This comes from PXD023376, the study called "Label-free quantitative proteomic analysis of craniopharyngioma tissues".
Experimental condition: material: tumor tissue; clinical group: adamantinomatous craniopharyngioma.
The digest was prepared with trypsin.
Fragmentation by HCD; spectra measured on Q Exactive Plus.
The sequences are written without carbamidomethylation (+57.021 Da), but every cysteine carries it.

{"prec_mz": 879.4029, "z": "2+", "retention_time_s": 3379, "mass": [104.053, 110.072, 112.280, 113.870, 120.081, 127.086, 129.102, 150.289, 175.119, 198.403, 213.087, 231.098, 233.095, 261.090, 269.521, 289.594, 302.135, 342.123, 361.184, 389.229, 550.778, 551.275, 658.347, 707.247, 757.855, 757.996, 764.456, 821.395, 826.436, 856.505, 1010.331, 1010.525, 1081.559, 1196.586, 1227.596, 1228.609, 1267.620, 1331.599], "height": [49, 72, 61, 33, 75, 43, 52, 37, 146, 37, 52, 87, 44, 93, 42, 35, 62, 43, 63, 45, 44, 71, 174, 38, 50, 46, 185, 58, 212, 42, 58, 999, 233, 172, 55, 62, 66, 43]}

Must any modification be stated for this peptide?
No, there is none to report.

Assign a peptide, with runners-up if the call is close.
METEADAPSPAPSLGER (0.99)

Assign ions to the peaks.
1010.525,y10
1081.559,y11
826.436,y8
658.347,y6
1196.586,y12
175.119,y1
261.090,b2
231.098,internal ET
1267.620,y13
361.184,y3
302.135,internal TEA
213.087,internal ET-H2O
104.053,imm. M
233.095,a2